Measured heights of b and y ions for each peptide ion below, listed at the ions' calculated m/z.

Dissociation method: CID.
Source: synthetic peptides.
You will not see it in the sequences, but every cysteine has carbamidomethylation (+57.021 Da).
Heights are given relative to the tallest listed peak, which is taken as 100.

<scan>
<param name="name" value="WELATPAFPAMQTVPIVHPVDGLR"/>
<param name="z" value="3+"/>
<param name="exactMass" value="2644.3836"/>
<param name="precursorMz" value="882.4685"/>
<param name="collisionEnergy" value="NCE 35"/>
<mass_to_charge>280.16 288.20 316.13 345.22 397.22 429.21 460.25 500.25 503.30 551.82 559.32 601.30 601.36 656.37 698.35 769.39 781.43 793.43 816.95 865.47 892.50 916.46 939.01 974.53 995.52 1005.58 1013.51 1023.05 1073.58 1084.55 1102.64 1109.10 1151.09 1165.64 1179.60 1201.71 1215.59 1230.16 1236.14 1302.75 1343.65 1430.81 1444.69 1543.76 1561.85 1632.89 1729.94 1852.97 1877.01 1990.03</mass_to_charge>
<height>1 1 4 2 1 3 1 2 1 4 1 5 5 2 1 1 1 2 1 11 1 1 4 3 1 1 1 100 27 1 9 18 1 21 1 1 1 1 1 1 1 1 1 1 1 1 1 1 1 1</height>
<label>"y5^2" "y2" "b2" "y3" "y7^2" "b3" "y4" "b4" "y9^2" "y10^2" "y5" "b5" "y11^2" "y6" "b6" "b7" "y14^2" "y7" "y15^2" "y16^2" "y8" "b8" "y17^2" "y18^2" "b18^2" "y9" "b9" "y19^2" "y20^2" "b10" "y10" "y21^2" "b21^2" "y22^2" "b22^2" "y11" "b11" "y23^2" "b23^2" "y12" "b12" "y13" "b13" "b14" "y14" "y15" "y16" "b17" "y17" "b18"</label>
</scan>

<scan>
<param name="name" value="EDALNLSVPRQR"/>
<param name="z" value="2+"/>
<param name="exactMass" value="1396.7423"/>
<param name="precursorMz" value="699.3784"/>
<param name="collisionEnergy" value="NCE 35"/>
<mass_to_charge>245.08 303.18 316.11 371.72 428.26 429.20 459.28 485.28 541.83 543.24 548.29 556.33 577.34 612.32 634.86 655.40 656.33 742.43 743.36 842.43 855.52 939.48 969.56 1082.64 1095.58 1153.68 1223.64</mass_to_charge>
<height>1 1 1 1 1 1 1 1 2 1 1 6 100 1 11 1 1 2 1 1 1 1 1 1 1 1 2</height>
<label>"b2" "y2" "b3" "y6^2" "y7^2" "b4" "y3" "y8^2" "y9^2" "b5" "b10^2" "y4" "y10^2" "b11^2" "y11^2" "y5" "b6" "y6" "b7" "b8" "y7" "b9" "y8" "y9" "b10" "y10" "b11"</label>
</scan>

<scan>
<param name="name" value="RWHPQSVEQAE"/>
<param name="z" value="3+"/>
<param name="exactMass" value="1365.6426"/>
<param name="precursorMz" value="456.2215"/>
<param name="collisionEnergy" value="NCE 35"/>
<mass_to_charge>148.06 172.10 219.10 343.19 347.16 353.18 476.20 480.25 510.75 512.74 574.78 575.27 610.30 662.30 705.36 891.46</mass_to_charge>
<height>11 1 6 1 1 1 1 1 4 1 19 20 100 1 1 1</height>
<label>"y1" "b2^2" "y2" "b2" "y3" "b5^2" "y4" "b3" "b8^2" "y9^2" "b9^2" "y5" "b10^2" "y6" "b5" "b7"</label>
</scan>

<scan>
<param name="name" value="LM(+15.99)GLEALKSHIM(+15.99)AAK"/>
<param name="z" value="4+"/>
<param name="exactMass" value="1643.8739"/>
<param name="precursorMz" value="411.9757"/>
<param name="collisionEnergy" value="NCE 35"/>
<mass_to_charge>145.10 147.11 218.15 258.47 261.13 275.16 289.19 301.17 318.15 338.86 343.69 362.54 366.20 387.20 403.89 405.56 431.23 436.22 443.25 451.25 452.91 462.26 476.58 500.26 507.79 511.27 543.31 548.79 549.31 560.27 605.34 607.83 631.31 664.37 678.85 686.37 692.88 714.37 744.40 749.89 766.40 773.40 872.49 901.49 959.52 1014.58 1096.58 1214.66</mass_to_charge>
<height>1 1 1 1 6 6 2 1 2 2 1 19 2 20 1 2 2 4 3 5 4 100 5 5 5 66 11 5 7 4 1 17 2 2 1 1 2 1 1 1 1 1 1 1 1 1 1 1</height>
<label>"y3^2" "y1" "y2" "y7^3" "b2" "y5^2" "y3" "y8^3" "b3" "y9^3" "y6^2" "y10^3" "b10^3" "y7^2" "b11^3" "y11^3" "b4" "y4" "y12^3" "y8^2" "b12^3" "y13^3" "b13^3" "b14^3" "y9^2" "y14^3" "y10^2" "b10^2" "y5" "b5" "b11^2" "y11^2" "b6" "y12^2" "b12^2" "y6" "y13^2" "b13^2" "b7" "b14^2" "y14^2" "y7" "b8" "y8" "b9" "y9" "b10" "y11"</label>
</scan>

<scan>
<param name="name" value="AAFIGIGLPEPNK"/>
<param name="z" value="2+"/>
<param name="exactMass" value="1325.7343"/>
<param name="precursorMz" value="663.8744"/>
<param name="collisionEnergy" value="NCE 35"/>
<mass_to_charge>261.16 290.15 358.21 377.71 403.23 460.26 462.76 487.25 519.30 573.34 584.30 592.84 628.36 630.36 697.39 743.45 754.41 840.50 867.49 924.51 969.54 1037.60 1066.59 1180.64 1184.67 1255.70</mass_to_charge>
<height>2 10 35 1 13 16 1 4 5 49 100 22 2 21 20 77 72 3 14 52 44 8 1 5 1 1</height>
<label>"y2" "b3" "y3" "y7^2" "b4" "b5" "y9^2" "y4" "y10^2" "b6" "y5" "y11^2" "y12^2" "b7" "y6" "b8" "y7" "b9" "y8" "y9" "b10" "y10" "b11" "b12" "y11" "y12"</label>
</scan>

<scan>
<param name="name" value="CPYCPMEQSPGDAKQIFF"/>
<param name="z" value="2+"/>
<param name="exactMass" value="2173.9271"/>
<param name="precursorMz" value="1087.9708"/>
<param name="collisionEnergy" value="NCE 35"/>
<mass_to_charge>313.15 421.15 426.24 554.30 555.28 581.18 619.31 678.24 682.39 683.84 749.36 753.43 797.88 809.28 811.33 868.46 877.90 925.48 931.90 938.32 1007.96 1022.53 1066.38 1109.56 1153.41 1237.62 1250.46 1307.49 1366.66 1422.51 1493.55 1497.70 1594.76 1621.64 1749.70 1754.79 1862.79 1917.85</mass_to_charge>
<height>2 41 1 9 7 40 3 2 17 8 3 51 47 20 6 11 11 16 94 34 11 100 44 37 59 11 3 5 17 46 23 3 71 17 2 21 2 3</height>
<label>"y2" "b3" "y3" "y4" "y10^2" "b4" "y11^2" "b5" "y5" "y12^2" "y13^2" "y6" "y14^2" "b6" "b14^2" "y7" "y15^2" "y8" "b16^2" "b7" "y17^2" "y9" "b8" "y10" "b9" "y11" "b10" "b11" "y12" "b12" "b13" "y13" "y14" "b14" "b15" "y15" "b16" "y16"</label>
</scan>